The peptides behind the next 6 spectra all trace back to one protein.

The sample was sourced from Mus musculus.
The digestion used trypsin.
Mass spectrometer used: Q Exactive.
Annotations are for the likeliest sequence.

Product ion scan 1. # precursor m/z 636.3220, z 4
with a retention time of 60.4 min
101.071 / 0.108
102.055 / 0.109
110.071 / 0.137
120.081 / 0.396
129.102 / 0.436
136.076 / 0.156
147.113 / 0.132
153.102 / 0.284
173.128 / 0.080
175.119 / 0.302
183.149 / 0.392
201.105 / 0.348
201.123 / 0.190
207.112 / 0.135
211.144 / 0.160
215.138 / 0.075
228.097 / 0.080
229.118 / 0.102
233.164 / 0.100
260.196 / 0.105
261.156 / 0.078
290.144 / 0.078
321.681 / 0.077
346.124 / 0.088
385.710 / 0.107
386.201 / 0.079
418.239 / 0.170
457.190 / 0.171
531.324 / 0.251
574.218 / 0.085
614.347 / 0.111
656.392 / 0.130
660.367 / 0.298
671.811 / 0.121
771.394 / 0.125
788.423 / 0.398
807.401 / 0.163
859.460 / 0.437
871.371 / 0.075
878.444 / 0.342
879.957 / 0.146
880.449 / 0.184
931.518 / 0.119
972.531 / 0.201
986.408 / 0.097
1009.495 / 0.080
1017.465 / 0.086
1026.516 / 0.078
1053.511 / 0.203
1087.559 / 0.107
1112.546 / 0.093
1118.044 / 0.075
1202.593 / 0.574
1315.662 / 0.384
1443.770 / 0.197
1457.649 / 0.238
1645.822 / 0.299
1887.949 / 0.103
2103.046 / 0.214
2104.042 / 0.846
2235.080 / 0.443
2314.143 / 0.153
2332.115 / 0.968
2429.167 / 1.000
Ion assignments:
| m/z | ion |
|---|---|
| 2429.167 | y21 |
| 2332.115 | y20 |
| 2104.042 | y18 |
| 1202.593 | y10 |
| 2235.080 | y19 |
| 859.460 | y7 |
| 788.423 | y6 |
| 183.149 | a2 |
| 1315.662 | y11 |
| 175.119 | y1 |
| 1645.822 | y14 |
| 660.367 | y5 |
| 531.324 | y4 |
| 972.531 | y8 |
| 1443.770 | y12 |
| 201.123 | internal LS |
| 418.239 | y3 |
| 211.144 | b2 |
| 2314.143 | y20-H2O |
| 879.957 | y15(2+) |
| 771.394 | y6-NH3 |
| 102.055 | Imm-E |
| 101.071 | Imm-Q |
| 1087.559 | y9 |
| 385.710 | y6-H2O(2+) |
| 1887.949 | y16 |
| 229.118 | internal ID |
| 346.124 | internal SEE |
| 574.218 | internal PMSEE |
| 173.128 | internal LS-CO |
| 386.201 | y6-NH3(2+) |
| 290.144 | y2 |
| 321.681 | y5-H2O(2+) |
| 1118.044 | y19(2+) |
Peptide candidates:
  LPPMSEELSDKIDDLAQEIKDR - 99%

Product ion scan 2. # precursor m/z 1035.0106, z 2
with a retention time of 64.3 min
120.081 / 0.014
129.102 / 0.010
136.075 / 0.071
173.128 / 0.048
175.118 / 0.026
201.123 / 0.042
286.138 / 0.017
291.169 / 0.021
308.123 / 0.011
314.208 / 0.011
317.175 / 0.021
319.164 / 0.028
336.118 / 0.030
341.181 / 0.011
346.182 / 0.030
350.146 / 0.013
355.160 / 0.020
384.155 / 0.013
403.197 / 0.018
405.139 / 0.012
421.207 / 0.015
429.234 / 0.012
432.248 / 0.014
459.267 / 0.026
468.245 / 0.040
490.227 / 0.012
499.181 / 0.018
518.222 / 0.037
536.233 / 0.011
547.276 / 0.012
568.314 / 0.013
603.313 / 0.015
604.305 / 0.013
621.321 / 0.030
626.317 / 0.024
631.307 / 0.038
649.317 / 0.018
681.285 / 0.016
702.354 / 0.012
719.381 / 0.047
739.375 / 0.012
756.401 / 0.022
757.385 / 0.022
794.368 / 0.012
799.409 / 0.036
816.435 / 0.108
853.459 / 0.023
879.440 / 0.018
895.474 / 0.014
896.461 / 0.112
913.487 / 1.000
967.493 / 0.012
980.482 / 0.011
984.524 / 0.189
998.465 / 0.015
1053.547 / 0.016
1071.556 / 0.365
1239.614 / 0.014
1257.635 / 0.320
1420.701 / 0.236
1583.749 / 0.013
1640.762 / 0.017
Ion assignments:
| m/z | ion |
|---|---|
| 913.487 | y8 |
| 1071.556 | y10 |
| 1257.635 | y11 |
| 1420.701 | y12 |
| 984.524 | y9 |
| 896.461 | y8-NH3 |
| 816.435 | y7 |
| 136.075 | Imm-Y |
| 173.128 | a2 |
| 719.381 | y6 |
| 201.123 | b2 |
| 468.245 | b5-H2O |
| 631.307 | b6-H2O |
| 799.409 | y7-NH3 |
| 621.321 | a6 |
| 336.118 | internal DGY |
| 346.182 | y3 |
| 459.267 | y4 |
| 175.118 | y1 |
| 499.181 | internal DGYY |
| 649.317 | b6 |
| 286.138 | internal LDG |
| 1053.547 | y10-H2O |
| 998.465 | b8 |
| 1239.614 | y11-H2O |
| 384.155 | internal GYY |
| 568.314 | internal PPPYL |
| 1583.749 | y13 |
| 429.234 | b4 |
| 794.368 | b7-H2O |
| 967.493 | y9-NH3 |
| 702.354 | y6-NH3 |
| 314.208 | b3 |
Peptide candidates:
  SLLDGYYWSAPPPYLGNR - 99%

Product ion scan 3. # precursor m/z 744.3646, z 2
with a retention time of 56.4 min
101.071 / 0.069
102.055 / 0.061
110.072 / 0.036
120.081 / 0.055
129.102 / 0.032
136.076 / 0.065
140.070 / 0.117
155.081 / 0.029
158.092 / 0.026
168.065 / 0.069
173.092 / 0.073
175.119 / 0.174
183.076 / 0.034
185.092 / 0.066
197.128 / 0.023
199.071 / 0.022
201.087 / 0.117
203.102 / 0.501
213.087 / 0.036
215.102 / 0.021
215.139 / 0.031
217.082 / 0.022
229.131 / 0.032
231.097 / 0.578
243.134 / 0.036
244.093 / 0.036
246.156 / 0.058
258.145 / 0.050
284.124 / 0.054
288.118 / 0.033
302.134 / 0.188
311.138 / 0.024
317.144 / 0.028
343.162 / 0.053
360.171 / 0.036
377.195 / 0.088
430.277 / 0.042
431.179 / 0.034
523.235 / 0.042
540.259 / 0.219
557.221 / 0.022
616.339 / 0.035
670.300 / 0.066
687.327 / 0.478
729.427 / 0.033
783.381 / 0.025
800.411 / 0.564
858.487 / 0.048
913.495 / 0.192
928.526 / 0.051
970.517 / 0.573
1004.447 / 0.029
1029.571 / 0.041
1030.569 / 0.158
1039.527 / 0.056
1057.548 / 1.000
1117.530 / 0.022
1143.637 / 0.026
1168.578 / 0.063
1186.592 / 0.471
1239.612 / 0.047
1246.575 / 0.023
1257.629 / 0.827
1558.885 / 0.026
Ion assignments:
| m/z | ion |
|---|---|
| 1057.548 | y9 |
| 1257.629 | y11 |
| 231.097 | b2 |
| 970.517 | y8 |
| 800.411 | y6 |
| 203.102 | a2 |
| 687.327 | y5 |
| 1186.592 | y10 |
| 540.259 | y4 |
| 913.495 | y7 |
| 302.134 | b3 |
| 175.119 | y1 |
| 201.087 | internal EA |
| 377.195 | y3 |
| 173.092 | internal EA-CO |
| 670.300 | b7-H2O |
| 136.076 | Imm-Y |
| 1168.578 | y10-H2O |
| 102.055 | Imm-E |
| 246.156 | y2 |
| 120.081 | Imm-F |
| 284.124 | b3-H2O |
| 258.145 | internal SGL |
| 1239.612 | y11-H2O |
| 523.235 | y4-NH3 |
| 213.087 | b2-H2O |
| 360.171 | y3-NH3 |
| 431.179 | b4 |
| 183.076 | internal EA-H2O |
| 288.118 | internal AES |
| 229.131 | y2-NH3 |
| 158.092 | y1-NH3 |
| 783.381 | b8-H2O |
| 311.138 | internal FY |
| 199.071 | internal ES-H2O |
| 557.221 | b6-H2O |
| 217.082 | internal ES |
Peptide candidates:
  TEAESGLLFYMAR - 99%
Probable second peptide in the scan: VDQLTAQLADLAAR, charge 2, m/z 742.91; its peaks: b2 215.102, b3 343.162, y4 430.277, y6 616.339, y7 729.427, y10 1029.571

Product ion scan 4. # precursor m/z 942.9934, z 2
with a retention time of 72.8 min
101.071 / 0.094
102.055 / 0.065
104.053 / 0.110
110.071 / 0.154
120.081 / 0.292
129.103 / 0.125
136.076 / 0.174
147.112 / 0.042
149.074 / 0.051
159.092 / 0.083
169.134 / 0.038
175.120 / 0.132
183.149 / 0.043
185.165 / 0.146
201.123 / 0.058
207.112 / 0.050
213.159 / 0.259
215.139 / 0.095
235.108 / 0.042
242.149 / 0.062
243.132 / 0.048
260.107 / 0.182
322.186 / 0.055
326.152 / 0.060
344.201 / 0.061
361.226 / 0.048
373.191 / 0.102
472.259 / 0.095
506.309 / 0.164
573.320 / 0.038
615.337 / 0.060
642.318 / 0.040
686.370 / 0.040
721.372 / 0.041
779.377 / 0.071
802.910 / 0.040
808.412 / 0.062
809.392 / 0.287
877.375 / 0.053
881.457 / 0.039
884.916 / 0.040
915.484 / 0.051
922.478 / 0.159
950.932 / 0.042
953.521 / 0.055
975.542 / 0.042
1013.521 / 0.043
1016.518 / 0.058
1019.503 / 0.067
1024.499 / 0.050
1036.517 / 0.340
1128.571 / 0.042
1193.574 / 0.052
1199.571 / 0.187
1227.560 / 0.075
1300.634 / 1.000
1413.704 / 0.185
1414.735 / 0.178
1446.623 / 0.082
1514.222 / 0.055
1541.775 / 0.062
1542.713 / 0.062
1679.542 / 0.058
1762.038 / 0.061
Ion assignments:
| m/z | ion |
|---|---|
| 1300.634 | y11 |
| 1036.517 | y9 |
| 120.081 | Imm-F |
| 809.392 | y7 |
| 213.159 | b2 |
| 1199.571 | y10 |
| 1413.704 | y12 |
| 260.107 | internal MQ |
| 136.076 | Imm-Y |
| 506.309 | y4 |
| 922.478 | y8 |
| 185.165 | a2 |
| 175.120 | y1 |
| 104.053 | Imm-M |
| 373.191 | internal LMQ |
| 472.259 | b4 |
| 215.139 | internal IT |
| 101.071 | Imm-Q |
| 1019.503 | y9-NH3 |
| 242.149 | internal QI |
| 1541.775 | y13 |
| 344.201 | b3 |
| 322.186 | y2 |
| 642.318 | y11-NH3(2+) |
Peptide candidates:
  VLMQITYNLGMDAIFR - 99%

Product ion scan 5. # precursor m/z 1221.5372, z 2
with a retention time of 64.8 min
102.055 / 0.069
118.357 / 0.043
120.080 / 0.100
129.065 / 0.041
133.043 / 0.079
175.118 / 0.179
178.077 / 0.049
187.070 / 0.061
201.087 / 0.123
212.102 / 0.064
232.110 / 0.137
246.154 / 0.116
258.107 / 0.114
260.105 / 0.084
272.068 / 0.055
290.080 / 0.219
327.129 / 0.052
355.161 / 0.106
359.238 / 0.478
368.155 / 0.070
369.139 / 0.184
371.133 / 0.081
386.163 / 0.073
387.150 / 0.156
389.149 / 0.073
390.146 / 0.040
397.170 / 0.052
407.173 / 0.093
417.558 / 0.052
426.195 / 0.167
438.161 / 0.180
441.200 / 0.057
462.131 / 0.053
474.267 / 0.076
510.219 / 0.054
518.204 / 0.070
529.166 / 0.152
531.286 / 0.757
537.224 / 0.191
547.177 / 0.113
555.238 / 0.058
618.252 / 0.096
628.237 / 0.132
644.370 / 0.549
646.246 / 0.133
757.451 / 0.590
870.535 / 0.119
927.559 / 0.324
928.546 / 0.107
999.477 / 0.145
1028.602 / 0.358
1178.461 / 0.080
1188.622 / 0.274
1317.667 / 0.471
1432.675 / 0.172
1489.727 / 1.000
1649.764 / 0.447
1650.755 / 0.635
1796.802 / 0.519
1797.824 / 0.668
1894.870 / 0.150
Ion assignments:
| m/z | ion |
|---|---|
| 1489.727 | y14 |
| 531.286 | y5 |
| 1650.755 | y15 13C |
| 757.451 | y7 |
| 644.370 | y6 |
| 1796.802 | y16 |
| 359.238 | y3 |
| 1317.667 | y12 |
| 1649.764 | y15 |
| 1028.602 | y10 |
| 927.559 | y9 |
| 1188.622 | y11 |
| 290.080 | internal EC(+57.02) |
| 369.139 | b4-H2O |
| 175.118 | y1 |
| 387.150 | b4 |
| 529.166 | b5-H2O |
| 232.110 | internal C(+57.02)V-CO |
| 646.246 | b6 |
| 628.237 | b6-H2O |
| 201.087 | internal AE |
| 870.535 | y8 |
| 246.154 | y2 |
| 258.107 | b3 |
| 547.177 | b5 |
| 120.080 | Imm-F |
| 618.252 | a6 |
| 407.173 | internal C(+57.02)VF |
| 260.105 | internal C(+57.02)V |
| 371.133 | internal EC(+57.02)V-H2O |
| 133.043 | Imm-C(cam) |
| 474.267 | y4 |
| 389.149 | internal EC(+57.02)V |
| 102.055 | a1 |
| 187.070 | b2 |
| 272.068 | internal EC(+57.02)-H2O |
| 129.065 | internal GA |
Peptide candidates:
  EGAEC(+57.02)VFC(+57.02)GDEC(+57.02)TGLLLGDLAR - 99%

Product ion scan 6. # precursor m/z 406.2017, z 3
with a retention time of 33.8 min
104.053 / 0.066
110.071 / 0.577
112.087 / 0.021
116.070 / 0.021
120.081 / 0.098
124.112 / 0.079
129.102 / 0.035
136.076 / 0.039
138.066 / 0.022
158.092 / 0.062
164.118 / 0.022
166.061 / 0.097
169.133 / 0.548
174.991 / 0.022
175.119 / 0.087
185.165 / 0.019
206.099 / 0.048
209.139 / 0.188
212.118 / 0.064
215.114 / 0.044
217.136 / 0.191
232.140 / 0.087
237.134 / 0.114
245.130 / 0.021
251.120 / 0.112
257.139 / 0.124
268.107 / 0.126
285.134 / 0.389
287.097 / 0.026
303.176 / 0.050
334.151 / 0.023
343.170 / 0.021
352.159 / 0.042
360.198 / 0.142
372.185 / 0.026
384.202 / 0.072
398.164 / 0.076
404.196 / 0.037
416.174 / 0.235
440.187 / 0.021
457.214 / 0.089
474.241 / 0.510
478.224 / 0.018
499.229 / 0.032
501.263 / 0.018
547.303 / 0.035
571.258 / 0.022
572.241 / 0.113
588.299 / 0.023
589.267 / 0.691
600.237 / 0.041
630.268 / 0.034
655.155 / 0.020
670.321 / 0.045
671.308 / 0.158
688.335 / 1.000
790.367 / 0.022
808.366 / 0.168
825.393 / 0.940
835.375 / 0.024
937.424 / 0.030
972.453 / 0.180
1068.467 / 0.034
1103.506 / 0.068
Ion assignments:
| m/z | ion |
|---|---|
| 688.335 | y7 |
| 825.393 | y8 |
| 589.267 | y6 |
| 110.071 | Imm-H |
| 474.241 | y5 |
| 285.134 | internal FH |
| 416.174 | internal MFH |
| 217.136 | a2 |
| 209.139 | internal HV-CO |
| 972.453 | y9 |
| 808.366 | y8-NH3 |
| 671.308 | y7-NH3 |
| 360.198 | y4 |
| 257.139 | internal FH-CO |
| 237.134 | internal HV |
| 572.241 | y6-NH3 |
| 120.081 | Imm-F |
| 457.214 | y5-NH3 |
| 175.119 | y1 |
| 232.140 | y2 |
| 384.202 | internal FHV |
| 1103.506 | y10 |
| 104.053 | Imm-M |
| 158.092 | y1-NH3 |
| 303.176 | y3 |
| 670.321 | y7-H2O |
| 215.114 | y2-NH3 |
| 352.159 | internal HVD |
| 404.196 | y8-H2O(2+) |
| 499.229 | internal FHVD |
| 287.097 | internal DNG |
| 571.258 | y6-H2O |
| 112.087 | Imm-R-NH3 |
| 245.130 | b2 |
| 343.170 | y4-NH3 |
| 478.224 | y9-NH3(2+) |
Peptide candidates:
  LMFHVDNGAGR - 99%

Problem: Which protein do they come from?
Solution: Laminin subunit alpha-2 (Lama2, Q60675).